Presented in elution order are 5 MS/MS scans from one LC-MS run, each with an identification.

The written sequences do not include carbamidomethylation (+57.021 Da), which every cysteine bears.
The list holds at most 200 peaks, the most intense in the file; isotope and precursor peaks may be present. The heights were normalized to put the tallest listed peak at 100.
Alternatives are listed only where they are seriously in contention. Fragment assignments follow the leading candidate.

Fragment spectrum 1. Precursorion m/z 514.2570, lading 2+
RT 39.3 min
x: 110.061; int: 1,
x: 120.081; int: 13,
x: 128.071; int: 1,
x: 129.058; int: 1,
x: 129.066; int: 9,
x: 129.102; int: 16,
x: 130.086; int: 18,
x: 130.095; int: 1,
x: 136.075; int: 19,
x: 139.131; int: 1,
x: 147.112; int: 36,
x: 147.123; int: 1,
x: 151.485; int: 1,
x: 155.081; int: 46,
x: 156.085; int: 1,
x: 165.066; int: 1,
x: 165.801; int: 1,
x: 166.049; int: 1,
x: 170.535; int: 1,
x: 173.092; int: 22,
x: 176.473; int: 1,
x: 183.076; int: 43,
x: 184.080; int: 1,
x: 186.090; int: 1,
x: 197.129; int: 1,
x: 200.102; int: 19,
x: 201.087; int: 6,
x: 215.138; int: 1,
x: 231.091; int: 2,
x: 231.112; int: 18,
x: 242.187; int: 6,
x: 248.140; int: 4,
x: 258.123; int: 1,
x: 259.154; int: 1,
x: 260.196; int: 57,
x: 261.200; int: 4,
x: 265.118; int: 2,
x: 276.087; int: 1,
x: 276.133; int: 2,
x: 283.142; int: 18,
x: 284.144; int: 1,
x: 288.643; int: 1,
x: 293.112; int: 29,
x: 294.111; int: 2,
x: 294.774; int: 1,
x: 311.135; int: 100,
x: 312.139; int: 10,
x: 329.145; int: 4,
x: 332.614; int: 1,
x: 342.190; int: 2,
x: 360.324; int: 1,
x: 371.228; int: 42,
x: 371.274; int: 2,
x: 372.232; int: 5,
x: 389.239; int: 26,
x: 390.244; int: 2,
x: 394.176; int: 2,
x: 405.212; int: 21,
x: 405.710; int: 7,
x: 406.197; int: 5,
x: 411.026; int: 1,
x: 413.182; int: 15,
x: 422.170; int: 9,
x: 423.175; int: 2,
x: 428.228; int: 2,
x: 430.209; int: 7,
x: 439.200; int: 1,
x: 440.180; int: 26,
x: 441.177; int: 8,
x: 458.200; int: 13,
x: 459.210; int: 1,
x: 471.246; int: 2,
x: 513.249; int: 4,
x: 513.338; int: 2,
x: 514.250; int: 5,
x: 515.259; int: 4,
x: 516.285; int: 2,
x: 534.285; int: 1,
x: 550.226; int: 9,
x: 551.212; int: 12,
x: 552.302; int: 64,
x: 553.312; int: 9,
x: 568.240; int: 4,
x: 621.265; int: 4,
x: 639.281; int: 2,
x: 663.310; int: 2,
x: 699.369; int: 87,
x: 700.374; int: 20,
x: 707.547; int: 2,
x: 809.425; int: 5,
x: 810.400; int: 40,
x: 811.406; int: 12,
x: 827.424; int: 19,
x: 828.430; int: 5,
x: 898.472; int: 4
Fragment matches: 147.11 (y1 +K); 260.20 (y2 +I); 389.24 (y3 +E); 552.30 (y4 +Y); 699.37 (y5 +F); 827.42 (y6 +Q); 898.47 (y7 +A); 201.09 (b2 +EA); 329.15 (b3 +Q); 639.28 (b5 +FY); 129.10 (y1-H2O); 130.09 (y1-NH3); 242.19 (y2-H2O); 371.23 (y3-H2O); 809.43 (y6-H2O); 810.40 (y6-NH3); 405.21 (y6-H2O^2); 183.08 (b2-H2O); 311.14 (b3-H2O); 458.20 (b4-H2O); 621.27 (b5-H2O); 173.09 (a2); 200.10 (internal AQ); 248.14 (internal QF-CO); 265.12 (internal YE-CO); 276.13 (internal QF); 293.11 (internal YE); 406.20 (internal YEI); 422.17 (internal FYE-H2O); 439.20 (internal QFY); 440.18 (internal FYE); 568.24 (internal QFYE); 120.08 (imm. F); 136.08 (imm. Y); 184.08 (b2-H2O M+1); 261.20 (y2 M+1); 312.14 (b3-H2O M+1); 372.23 (y3-H2O M+1); 390.24 (y3 M+1); 405.71 (y6-H2O^2 M+1); 423.18 (internal FYE-H2O M+1); 700.37 (y5 M+1); 811.41 (y6-NH3 M+1); 828.43 (y6 M+1)
Proposed peptide: EAQFYEIK
Reliability: 0.99
Monoisotopic mass: 1026.5022 Da | Explained intensity: 80%

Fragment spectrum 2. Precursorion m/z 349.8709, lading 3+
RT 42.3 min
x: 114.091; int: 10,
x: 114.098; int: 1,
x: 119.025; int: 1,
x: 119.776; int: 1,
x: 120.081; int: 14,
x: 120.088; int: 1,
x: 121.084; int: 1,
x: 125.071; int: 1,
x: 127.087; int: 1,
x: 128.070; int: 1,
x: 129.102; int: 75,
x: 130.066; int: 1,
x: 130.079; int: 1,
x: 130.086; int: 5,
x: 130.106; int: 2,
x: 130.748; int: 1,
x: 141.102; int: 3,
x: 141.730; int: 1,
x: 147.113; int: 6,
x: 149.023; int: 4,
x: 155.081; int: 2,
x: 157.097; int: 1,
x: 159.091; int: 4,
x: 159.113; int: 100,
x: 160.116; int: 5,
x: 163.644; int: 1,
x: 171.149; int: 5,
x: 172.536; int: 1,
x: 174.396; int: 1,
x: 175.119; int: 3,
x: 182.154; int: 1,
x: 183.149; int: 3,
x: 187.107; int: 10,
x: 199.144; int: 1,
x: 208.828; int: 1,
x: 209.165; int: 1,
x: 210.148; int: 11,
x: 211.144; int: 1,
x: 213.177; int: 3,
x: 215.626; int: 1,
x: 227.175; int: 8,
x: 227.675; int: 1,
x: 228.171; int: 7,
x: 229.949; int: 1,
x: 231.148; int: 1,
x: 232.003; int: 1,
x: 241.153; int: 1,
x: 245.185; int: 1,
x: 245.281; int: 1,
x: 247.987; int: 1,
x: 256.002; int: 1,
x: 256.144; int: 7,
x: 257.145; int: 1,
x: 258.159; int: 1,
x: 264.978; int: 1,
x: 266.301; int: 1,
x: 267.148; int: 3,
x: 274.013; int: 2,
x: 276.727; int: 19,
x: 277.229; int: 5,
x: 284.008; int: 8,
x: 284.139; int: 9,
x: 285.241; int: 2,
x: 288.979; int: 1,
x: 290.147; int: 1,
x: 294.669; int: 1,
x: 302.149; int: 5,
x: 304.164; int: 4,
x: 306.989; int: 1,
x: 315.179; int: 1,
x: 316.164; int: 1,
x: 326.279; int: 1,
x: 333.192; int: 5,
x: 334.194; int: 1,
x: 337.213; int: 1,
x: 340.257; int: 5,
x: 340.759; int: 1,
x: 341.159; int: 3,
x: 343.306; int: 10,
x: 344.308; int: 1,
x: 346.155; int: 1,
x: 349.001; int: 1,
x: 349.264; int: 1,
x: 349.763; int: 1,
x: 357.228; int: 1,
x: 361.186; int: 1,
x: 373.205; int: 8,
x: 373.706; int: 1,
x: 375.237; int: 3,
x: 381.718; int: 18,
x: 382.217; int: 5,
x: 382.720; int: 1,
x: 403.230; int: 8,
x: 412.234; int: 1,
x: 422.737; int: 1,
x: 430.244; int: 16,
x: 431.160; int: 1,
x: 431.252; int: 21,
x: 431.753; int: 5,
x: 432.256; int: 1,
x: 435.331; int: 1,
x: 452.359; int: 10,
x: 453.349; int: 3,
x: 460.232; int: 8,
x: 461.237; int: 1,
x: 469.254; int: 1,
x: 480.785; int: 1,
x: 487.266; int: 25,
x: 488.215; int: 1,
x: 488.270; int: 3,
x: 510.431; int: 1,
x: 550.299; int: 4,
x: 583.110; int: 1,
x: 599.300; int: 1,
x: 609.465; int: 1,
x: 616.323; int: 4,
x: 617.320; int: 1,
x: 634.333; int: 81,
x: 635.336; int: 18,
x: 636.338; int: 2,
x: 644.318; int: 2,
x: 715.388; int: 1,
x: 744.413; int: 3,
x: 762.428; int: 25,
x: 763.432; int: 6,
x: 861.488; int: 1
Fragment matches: 147.11 (y1 +K); 333.19 (y2 +W); 430.24 (y3 +P); 215.63 (y3^2); 487.27 (y4 +G); 634.33 (y5 +F); 762.43 (y6 +K); 381.72 (y6^2); 861.49 (y7 +V); 431.25 (y7^2); 480.79 (y8^2 +V); 187.11 (b2 +SV); 129.10 (y1-H2O); 130.09 (y1-NH3); 315.18 (y2-H2O); 316.16 (y2-NH3); 412.23 (y3-H2O); 469.25 (y4-H2O); 373.21 (y6-NH3^2); 422.74 (y7-NH3^2); 159.11 (a2); 127.09 (internal GP-CO); 155.08 (internal GP); 171.15 (internal VV-CO); 199.14 (internal VV); 228.17 (internal VK); 256.14 (internal PW-CO); 284.14 (internal PW); 302.15 (internal FGP); 341.16 (internal GPW); 375.24 (internal VKF); 120.08 (imm. F); 159.09 (imm. W); 121.08 (imm. F M+1); 160.12 (a2 M+1); 257.15 (internal PW-CO M+1); 334.19 (y2 M+1); 373.71 (y6-NH3^2 M+1); 382.22 (y6^2 M+1); 382.72 (y6^2 M+2); 431.75 (y7^2 M+1); 432.26 (y7^2 M+2); 488.27 (y4 M+1); 635.34 (y5 M+1); 636.34 (y5 M+2); 763.43 (y6 M+1)
Proposed peptide: SVVKFGPWK
Reliability: 0.99
Monoisotopic mass: 1046.5913 Da | Explained intensity: 74%

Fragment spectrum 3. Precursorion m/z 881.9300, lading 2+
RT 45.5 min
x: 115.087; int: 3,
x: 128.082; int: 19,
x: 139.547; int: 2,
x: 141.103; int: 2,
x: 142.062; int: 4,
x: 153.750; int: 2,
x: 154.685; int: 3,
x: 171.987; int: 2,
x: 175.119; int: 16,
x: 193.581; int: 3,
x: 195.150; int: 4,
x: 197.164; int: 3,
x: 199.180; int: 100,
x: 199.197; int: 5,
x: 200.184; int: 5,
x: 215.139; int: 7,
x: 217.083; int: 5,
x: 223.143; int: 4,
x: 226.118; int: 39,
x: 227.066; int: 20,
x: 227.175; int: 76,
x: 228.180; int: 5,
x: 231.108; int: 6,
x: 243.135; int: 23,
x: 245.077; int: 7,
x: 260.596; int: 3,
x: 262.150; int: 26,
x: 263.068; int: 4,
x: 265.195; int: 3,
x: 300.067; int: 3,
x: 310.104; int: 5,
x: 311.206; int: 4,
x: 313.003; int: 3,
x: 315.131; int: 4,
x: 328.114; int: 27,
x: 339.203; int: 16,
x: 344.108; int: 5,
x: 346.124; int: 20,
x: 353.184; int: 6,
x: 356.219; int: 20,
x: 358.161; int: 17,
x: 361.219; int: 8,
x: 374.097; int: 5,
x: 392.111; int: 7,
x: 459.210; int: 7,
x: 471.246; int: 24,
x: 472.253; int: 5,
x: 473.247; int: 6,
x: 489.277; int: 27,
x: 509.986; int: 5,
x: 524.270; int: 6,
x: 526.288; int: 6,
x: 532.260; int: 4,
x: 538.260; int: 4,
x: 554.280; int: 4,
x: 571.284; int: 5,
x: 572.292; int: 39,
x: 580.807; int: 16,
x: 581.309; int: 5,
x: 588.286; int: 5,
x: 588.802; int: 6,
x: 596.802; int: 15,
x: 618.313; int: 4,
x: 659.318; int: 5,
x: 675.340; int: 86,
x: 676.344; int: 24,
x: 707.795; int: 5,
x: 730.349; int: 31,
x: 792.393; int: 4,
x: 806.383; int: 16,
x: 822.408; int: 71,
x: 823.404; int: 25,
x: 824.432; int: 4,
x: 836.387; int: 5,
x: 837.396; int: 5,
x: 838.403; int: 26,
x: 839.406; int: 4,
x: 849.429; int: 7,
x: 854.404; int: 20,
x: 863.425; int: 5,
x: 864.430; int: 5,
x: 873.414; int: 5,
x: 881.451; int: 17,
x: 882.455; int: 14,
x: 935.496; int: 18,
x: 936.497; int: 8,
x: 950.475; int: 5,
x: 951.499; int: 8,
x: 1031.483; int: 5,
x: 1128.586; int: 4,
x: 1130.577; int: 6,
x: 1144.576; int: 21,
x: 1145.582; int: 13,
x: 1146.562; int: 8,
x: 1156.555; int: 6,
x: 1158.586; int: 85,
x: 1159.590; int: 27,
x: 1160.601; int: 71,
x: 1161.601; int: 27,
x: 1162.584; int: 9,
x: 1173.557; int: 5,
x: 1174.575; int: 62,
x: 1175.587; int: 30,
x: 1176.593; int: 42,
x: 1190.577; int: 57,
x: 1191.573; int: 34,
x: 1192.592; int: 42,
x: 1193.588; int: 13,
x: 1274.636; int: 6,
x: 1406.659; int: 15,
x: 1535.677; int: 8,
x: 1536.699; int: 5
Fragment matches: 175.12 (y1 +R); 262.15 (y2 +S); 361.22 (y3 +V); 489.28 (y4 +Q); 618.31 (y5 +E); 675.34 (y6 +G); 822.41 (y7 +F); 935.50 (y8 +I); 1160.60 (y10 +PQ); 580.81 (y10^2); 1406.66 (y12 +DM); 227.18 (b2 +LL); 356.22 (b3 +E); 471.25 (b4 +D); 1144.58 (b10); 572.29 (y10-NH3^2); 1274.64 (y11-NH3); 199.18 (a2); 881.45 (p^2); 215.14 (internal LE-CO); 217.08 (internal ED-CO); 226.12 (internal PQ); 227.07 (internal ED-H2O); 243.14 (internal LE); 245.08 (internal ED); 315.13 (internal GEQ); 339.20 (internal PQI); 358.16 (internal LED); 200.18 (a2 M+1); 228.18 (b2 M+1); 472.25 (b4 M+1); 581.31 (y10^2 M+1); 676.34 (y6 M+1); 936.50 (y8 M+1); 1145.58 (b10 M+1); 1161.60 (y10 M+1)
Proposed peptide: LLEDMPQIFGEQVSR via the M+1 peak
Reliability: 0.90
Monoisotopic mass: 1760.8767 Da | Explained intensity: 50%

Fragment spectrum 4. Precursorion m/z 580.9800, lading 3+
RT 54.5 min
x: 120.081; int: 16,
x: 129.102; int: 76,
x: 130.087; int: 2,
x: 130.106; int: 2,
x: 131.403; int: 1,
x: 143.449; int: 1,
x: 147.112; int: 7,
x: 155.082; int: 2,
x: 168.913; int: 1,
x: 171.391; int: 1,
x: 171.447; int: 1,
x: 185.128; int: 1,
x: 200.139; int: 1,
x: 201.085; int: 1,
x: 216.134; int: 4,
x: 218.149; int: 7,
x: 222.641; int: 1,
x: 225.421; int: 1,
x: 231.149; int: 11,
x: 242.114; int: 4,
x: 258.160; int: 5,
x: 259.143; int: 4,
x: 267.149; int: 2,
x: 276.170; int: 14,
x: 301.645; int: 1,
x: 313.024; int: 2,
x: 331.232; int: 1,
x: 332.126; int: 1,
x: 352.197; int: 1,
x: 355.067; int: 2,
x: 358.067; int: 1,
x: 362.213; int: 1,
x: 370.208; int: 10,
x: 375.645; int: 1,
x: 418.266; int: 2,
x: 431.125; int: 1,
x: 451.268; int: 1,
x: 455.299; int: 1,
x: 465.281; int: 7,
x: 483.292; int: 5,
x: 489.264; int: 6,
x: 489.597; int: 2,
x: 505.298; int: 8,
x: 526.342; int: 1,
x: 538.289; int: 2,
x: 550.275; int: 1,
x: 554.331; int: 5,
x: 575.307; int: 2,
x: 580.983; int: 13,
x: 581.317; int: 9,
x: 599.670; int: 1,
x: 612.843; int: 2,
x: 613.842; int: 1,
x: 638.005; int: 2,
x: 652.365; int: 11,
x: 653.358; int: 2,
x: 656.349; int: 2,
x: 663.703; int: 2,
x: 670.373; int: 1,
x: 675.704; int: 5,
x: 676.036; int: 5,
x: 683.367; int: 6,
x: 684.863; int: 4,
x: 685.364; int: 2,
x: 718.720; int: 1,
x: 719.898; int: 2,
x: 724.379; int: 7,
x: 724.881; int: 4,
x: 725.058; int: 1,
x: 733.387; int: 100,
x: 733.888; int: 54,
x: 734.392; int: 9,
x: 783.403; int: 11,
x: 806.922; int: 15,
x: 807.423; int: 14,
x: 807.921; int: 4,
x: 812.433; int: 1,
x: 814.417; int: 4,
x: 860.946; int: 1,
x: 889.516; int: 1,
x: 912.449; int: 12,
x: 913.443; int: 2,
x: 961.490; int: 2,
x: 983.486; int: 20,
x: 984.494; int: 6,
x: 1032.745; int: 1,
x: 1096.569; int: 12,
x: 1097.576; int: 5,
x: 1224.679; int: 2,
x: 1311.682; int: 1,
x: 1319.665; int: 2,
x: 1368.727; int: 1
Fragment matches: 147.11 (y1 +K); 218.15 (y2 +A); 331.23 (y3 +L); 418.27 (y4 +S); 505.30 (y5 +S); 652.37 (y6 +F); 783.40 (y7 +M); 912.45 (y8 +E); 983.49 (y9 +A); 1096.57 (y10 +L); 612.84 (y11^2 +K); 1311.68 (y12 +S); 656.35 (y12^2); 1368.73 (y13 +G); 684.86 (y13^2); 733.39 (y14^2 +P); 489.26 (y14^3); 806.92 (y15^2 +F); 276.17 (b2 +KF); 259.14 (b5^2 +PGS); 129.10 (y1-H2O); 130.09 (y1-NH3); 200.14 (y2-H2O); 724.38 (y14-H2O^2); 258.16 (b2-H2O); 575.31 (p-NH3^3); 580.98 (p^3); 155.08 (internal PG); 185.13 (internal LA); 201.09 (internal AE); 216.13 (internal SK); 242.11 (internal PGS); 332.13 (internal AEM); 370.21 (internal PGSK); 483.29 (internal PGSKL); 554.33 (internal PGSKLA); 120.08 (imm. F); 130.11 (y1-H2O M+1); 489.60 (y14^3 M+1); 581.32 (p^3 M+1); 685.36 (y13^2 M+1); 724.88 (y14-H2O^2 M+1); 733.89 (y14^2 M+1); 734.39 (y14^2 M+2); 807.42 (y15^2 M+1); 807.92 (y15^2 M+2); 984.49 (y9 M+1); 1097.58 (y10 M+1)
Proposed peptide: KFPGSKLAEMFSSLAK
Reliability: 0.99
Monoisotopic mass: 1739.9280 Da | Explained intensity: 85%

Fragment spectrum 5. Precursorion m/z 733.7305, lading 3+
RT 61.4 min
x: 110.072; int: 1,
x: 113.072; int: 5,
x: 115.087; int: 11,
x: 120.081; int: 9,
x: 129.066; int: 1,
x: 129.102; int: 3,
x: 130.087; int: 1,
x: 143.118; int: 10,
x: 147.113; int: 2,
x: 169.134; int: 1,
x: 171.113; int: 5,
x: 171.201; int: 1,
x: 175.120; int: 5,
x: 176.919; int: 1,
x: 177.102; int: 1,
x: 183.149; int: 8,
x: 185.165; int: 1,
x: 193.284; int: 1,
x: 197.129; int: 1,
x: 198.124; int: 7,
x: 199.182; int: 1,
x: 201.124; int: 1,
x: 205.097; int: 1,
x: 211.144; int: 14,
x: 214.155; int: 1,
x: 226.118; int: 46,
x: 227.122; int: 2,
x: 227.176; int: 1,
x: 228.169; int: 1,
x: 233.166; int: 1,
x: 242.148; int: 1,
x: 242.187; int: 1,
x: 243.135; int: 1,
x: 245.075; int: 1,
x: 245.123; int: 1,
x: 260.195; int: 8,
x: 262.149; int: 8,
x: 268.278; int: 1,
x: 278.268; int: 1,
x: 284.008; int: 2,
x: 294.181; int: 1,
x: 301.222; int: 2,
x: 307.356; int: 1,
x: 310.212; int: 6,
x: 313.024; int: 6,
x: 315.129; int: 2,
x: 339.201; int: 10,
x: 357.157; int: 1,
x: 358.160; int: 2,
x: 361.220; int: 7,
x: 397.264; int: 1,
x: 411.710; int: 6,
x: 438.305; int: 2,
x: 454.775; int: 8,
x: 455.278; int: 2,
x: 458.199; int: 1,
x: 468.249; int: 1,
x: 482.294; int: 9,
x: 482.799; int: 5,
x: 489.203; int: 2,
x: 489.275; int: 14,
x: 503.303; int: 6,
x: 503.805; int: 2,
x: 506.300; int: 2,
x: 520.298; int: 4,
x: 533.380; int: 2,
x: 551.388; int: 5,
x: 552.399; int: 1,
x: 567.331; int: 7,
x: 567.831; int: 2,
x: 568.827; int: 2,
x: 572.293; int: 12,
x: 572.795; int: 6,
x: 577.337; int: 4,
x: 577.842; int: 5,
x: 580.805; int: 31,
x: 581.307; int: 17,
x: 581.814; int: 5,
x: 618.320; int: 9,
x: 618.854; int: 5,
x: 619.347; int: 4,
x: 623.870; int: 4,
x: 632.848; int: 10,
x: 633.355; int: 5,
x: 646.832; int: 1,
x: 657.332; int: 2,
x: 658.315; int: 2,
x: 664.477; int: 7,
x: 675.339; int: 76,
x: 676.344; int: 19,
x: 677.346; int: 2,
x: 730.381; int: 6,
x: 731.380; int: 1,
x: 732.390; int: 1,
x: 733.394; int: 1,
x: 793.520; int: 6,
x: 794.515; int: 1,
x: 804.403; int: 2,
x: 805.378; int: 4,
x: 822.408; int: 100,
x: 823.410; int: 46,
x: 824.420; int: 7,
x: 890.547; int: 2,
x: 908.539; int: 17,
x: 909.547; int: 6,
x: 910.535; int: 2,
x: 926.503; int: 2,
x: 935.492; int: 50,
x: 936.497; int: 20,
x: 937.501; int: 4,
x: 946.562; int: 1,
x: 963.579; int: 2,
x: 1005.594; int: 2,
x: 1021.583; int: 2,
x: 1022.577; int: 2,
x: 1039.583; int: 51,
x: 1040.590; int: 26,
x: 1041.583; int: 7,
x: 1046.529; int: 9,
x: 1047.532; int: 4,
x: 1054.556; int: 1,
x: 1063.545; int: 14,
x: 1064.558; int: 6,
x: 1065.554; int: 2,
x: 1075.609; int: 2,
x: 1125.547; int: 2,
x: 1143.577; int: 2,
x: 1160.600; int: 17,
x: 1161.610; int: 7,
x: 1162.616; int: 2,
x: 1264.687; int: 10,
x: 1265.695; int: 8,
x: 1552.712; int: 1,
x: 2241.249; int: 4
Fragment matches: 175.12 (y1 +R); 262.15 (y2 +S); 361.22 (y3 +V); 489.28 (y4 +Q); 618.32 (y5 +E); 675.34 (y6 +G); 822.41 (y7 +F); 411.71 (y7^2); 935.49 (y8 +I); 468.25 (y8^2); 1063.55 (y9 +Q); 1160.60 (y10 +P); 580.81 (y10^2); 211.14 (b2 +PL); 310.21 (b3 +V); 438.31 (b4 +K); 551.39 (b5 +L); 664.48 (b6 +L); 793.52 (b7 +E); 397.26 (b7^2); 908.54 (b8 +D); 454.78 (b8^2); 1039.58 (b9 +M); 520.30 (b9^2); 568.83 (b10^2 +P); 1264.69 (b11 +Q); 632.85 (b11^2); 245.12 (y2-NH3); 657.33 (y6-H2O); 658.32 (y6-NH3); 804.40 (y7-H2O); 805.38 (y7-NH3); 1046.53 (y9-NH3); 1143.58 (y10-NH3); 572.29 (y10-NH3^2); 533.38 (b5-H2O); 890.55 (b8-H2O); 1021.58 (b9-H2O); 183.15 (a2); 177.10 (internal FG-CO); 198.12 (internal PQ-CO); 205.10 (internal FG); 214.16 (internal QI-CO); 226.12 (internal PQ); 227.18 (internal LL); 228.17 (internal VK); 242.15 (internal QI); 242.19 (internal KL); 243.14 (internal LE); 245.08 (internal ED); 315.13 (internal GEQ); 339.20 (internal PQI); 357.16 (internal MPQ); 358.16 (internal LED); 489.20 (internal LEDM); 120.08 (imm. F); 227.12 (internal PQ M+1); 455.28 (b8^2 M+1); 572.80 (y10-NH3^2 M+1); 581.31 (y10^2 M+1); 581.81 (y10^2 M+2); 633.36 (b11^2 M+1); 676.34 (y6 M+1); 677.35 (y6 M+2); 823.41 (y7 M+1); 824.42 (y7 M+2); 909.55 (b8 M+1); 936.50 (y8 M+1); 937.50 (y8 M+2); 1040.59 (b9 M+1); 1047.53 (y9-NH3 M+1); 1064.56 (y9 M+1); 1065.55 (y9 M+2); 1161.61 (y10 M+1); 1162.62 (y10 M+2); 1265.70 (b11 M+1)
Proposed peptide: PLVKLLEDMPQIFGEQVSR
Reliability: 0.99
Monoisotopic mass: 2198.1769 Da | Explained intensity: 83%

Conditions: The sample was taken from Homo sapiens. Proteins were proteolysed with trypsin. Fragmentation technique: HCD.